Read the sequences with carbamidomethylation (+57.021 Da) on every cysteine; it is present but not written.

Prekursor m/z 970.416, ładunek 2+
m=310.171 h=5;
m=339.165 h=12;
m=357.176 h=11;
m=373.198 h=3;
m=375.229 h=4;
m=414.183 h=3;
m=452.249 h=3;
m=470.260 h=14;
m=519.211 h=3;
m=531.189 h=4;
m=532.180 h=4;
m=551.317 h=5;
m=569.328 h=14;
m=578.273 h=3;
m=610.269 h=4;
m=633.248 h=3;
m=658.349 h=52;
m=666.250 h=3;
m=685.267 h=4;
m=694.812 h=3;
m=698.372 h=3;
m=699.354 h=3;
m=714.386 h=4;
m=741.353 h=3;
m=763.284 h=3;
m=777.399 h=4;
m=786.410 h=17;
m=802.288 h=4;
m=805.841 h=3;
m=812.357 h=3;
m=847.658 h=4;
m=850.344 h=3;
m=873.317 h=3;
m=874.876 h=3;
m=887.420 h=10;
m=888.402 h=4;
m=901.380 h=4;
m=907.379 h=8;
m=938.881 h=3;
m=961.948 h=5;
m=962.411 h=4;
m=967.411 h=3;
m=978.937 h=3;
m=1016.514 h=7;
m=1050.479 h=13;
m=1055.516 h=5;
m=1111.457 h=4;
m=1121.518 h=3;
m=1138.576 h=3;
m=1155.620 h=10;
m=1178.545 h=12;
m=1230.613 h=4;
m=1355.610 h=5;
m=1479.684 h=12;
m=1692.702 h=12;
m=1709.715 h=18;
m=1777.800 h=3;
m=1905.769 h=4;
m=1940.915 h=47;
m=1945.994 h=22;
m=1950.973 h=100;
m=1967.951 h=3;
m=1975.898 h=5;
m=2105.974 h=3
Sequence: MVQCNEGAYFSDDIYK
Reliability: almost certain
Monoisotopic mass: 1938.8128 Da
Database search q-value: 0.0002
Source protein: GTPase IMAP family member 7 (GIMAP7, Q8NHV1)
Position in protein: 192-207
Protein's organism: Homo sapiens
Order not shown by the fragments: M1-V2, Q3-C4, F10-I14, Y15-K16
Peak annotations: 310.171 y2+, 519.211 b4+, 633.248 b5+, 802.288 b7-NH3+, 873.317 b8-NH3+, 887.420 y7+, 1050.479 y8+, 1121.518 y9+, 1178.545 y10+, 1692.702 y14-NH3+, 1709.715 y14+

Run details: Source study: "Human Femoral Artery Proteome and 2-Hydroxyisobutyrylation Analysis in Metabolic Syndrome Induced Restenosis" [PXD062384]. organism=Homo sapiens. Cleaved with trypsin. Run on timsTOF Pro. Peaks come from MaxQuant's processed lists, in which most multiply charged fragments are given as 1+.